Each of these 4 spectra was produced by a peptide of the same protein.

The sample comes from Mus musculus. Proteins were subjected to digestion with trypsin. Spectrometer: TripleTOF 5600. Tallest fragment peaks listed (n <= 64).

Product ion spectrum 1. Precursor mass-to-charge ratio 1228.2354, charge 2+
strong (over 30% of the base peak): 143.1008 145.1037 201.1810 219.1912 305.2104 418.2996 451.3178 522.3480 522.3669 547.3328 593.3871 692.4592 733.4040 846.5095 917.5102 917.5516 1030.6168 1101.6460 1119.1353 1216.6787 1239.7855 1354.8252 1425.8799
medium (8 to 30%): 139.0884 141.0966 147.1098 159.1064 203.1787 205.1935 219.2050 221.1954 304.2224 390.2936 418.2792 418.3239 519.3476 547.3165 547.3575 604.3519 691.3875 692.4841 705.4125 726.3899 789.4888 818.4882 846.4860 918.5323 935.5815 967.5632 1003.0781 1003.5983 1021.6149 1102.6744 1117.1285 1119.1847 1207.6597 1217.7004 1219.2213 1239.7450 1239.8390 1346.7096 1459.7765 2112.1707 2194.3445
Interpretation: (itraq8)-LEGELALADK(itraq8)DVAAK(itraq8) (confident, 99%)
Peak identities: intact tag = 305.2104, b1 = 418.2996, y1 = 451.3178, a2 = 519.3476, y2 = 522.3480, b2 = 547.3328, y3 = 593.3871, b3 = 604.3519, y4 = 692.4592, a4 = 705.4125, b4 = 733.4040, y5-H2O = 789.4888, a5 = 818.4882, b5 = 846.4860, b6 = 917.5102, y12-H2O^2+ = 917.5516, b13^2+ = 967.5632, b14^2+ = 1003.0781, b7 = 1030.6168, b8 = 1101.6460, b9 = 1216.6787, parent-H2O^2+ = 1219.2213, y6 = 1239.7855, y7 = 1354.8252, y8 = 1425.8799

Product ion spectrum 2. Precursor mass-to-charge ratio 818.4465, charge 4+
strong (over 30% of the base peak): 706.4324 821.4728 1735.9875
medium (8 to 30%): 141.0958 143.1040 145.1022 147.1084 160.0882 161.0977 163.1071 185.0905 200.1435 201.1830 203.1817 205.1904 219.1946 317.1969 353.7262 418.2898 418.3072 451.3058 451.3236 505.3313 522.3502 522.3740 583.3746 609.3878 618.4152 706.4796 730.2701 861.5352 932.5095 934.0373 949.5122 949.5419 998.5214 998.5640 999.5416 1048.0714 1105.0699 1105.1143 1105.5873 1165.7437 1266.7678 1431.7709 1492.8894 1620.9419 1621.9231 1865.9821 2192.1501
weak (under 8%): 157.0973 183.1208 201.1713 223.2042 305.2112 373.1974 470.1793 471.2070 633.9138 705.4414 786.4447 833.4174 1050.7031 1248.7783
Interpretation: (itraq8)-LSLK(itraq8)DTPEENM(ox)EVNIQVPSAK(itraq8) (confident, 99%)
Peak identities: int. PS-CO = 157.0973, int. PS = 185.0905, intact tag = 305.2112, y4^2+ = 353.7262, b1 = 418.2898, y1 = 451.3236, b2 = 505.3313, y2 = 522.3502, b5^2+ = 583.3746, y3 = 609.3878, b3 = 618.4152, y4 = 706.4324, b4 = 1050.7031, b5 = 1165.7437, b6-H2O = 1248.7783, b6 = 1266.7678, b8 = 1492.8894, b9 = 1621.9231, b10 = 1735.9875, b11-NH3 = 1865.9821

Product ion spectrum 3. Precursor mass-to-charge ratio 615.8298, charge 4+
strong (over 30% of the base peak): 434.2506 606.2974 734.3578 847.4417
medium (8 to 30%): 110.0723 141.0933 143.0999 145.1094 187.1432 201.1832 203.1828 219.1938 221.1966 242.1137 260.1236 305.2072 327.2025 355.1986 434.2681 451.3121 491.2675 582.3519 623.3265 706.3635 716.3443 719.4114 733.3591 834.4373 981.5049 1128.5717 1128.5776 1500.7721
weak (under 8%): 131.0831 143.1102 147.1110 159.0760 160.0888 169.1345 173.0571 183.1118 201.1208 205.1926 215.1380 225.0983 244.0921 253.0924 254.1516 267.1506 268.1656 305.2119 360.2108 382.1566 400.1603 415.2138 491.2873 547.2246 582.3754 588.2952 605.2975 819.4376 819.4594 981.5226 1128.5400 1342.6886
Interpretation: (itraq8)-EGDQLLSATIFFDHMK(itraq8) (confident, 99%)
Peak identities: imm(H) = 110.0723, int. SA = 159.0760, int. LS-H2O = 183.1118, int. TI-CO = 187.1432, int. LS = 201.1208, int. TI = 215.1380, int. DH-CO = 225.0983, int. SAT-H2O = 242.1137, int. DQ = 244.0921, int. DH = 253.0924, int. SAT = 260.1236, intact tag = 305.2119, y3^2+ = 360.2108, int. FDH = 400.1603, b1 = 434.2506, y1 = 451.3121, b2 = 491.2675, int. FFDH = 547.2246, y2 = 582.3519, b3-H2O = 588.2952, b3 = 606.2974, a4 = 706.3635, b4-H2O = 716.3443, y3 = 719.4114, b4 = 734.3578, y4 = 834.4373, b5 = 847.4417, y5 = 981.5049, y6 = 1128.5776, y8 = 1342.6886, y10 = 1500.7721

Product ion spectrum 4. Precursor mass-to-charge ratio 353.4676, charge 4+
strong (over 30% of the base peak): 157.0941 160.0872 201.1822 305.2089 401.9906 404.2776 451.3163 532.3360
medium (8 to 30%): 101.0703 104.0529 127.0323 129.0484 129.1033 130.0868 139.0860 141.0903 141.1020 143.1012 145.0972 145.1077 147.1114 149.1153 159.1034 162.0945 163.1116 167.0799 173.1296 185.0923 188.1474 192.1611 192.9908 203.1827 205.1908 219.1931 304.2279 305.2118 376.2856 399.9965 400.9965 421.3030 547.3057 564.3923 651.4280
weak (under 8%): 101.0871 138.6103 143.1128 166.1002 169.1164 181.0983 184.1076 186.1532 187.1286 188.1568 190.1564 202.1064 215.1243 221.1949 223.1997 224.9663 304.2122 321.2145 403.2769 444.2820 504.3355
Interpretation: (itraq8)-VQMPSLK(itraq8) (confident, 99%)
Peak identities: imm(Q) = 101.0703, imm(M) = 104.0529, intact tag = 305.2089, a1 = 376.2856, b1 = 404.2776, y1 = 451.3163, a2 = 504.3355, b2 = 532.3360, y2 = 564.3923, y3 = 651.4280

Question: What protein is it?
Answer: AHNAK nucleoprotein 2 (Ahnak2, A0A7N9VR94).